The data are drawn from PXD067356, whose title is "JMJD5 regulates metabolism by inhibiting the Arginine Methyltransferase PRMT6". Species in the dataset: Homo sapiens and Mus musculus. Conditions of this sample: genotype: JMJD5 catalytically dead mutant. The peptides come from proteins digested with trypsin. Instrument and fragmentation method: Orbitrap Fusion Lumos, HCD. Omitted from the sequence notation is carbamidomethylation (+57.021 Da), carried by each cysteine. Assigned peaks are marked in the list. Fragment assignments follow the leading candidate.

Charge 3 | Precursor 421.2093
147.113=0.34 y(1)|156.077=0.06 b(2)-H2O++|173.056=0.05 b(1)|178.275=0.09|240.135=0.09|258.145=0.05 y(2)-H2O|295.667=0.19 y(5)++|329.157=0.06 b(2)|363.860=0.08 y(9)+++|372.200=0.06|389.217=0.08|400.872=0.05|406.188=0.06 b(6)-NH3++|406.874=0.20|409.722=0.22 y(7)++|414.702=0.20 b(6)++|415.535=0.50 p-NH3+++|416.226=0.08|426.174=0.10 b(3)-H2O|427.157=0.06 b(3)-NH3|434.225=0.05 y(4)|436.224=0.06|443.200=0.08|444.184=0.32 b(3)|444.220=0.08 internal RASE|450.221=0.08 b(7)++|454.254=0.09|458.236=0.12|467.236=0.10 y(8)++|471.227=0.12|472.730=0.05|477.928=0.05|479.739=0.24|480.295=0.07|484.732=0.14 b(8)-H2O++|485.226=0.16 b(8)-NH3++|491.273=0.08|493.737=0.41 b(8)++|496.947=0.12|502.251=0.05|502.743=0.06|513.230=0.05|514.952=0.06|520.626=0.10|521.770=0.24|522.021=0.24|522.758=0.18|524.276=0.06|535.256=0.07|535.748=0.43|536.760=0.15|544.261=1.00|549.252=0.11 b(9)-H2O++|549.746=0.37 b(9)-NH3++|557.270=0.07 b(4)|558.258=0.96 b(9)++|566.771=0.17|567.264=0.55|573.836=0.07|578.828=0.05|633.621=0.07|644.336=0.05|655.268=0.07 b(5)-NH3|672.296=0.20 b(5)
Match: [Carbamyl]-ERDLDRASEK
Estimated confidence: 0.85
Elemental formula: C49H84N18O21; Theoretical neutral mass: 1260.6058 Da; Precursor mass error: +0.2 ppm; Explained intensity: 49%; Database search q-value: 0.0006; Source protein: Nuclear receptor corepressor 1 (NCOR1, O75376); Protein's organism: Homo sapiens; Observed mass: 1260.606 Da; Order not shown by the fragments: none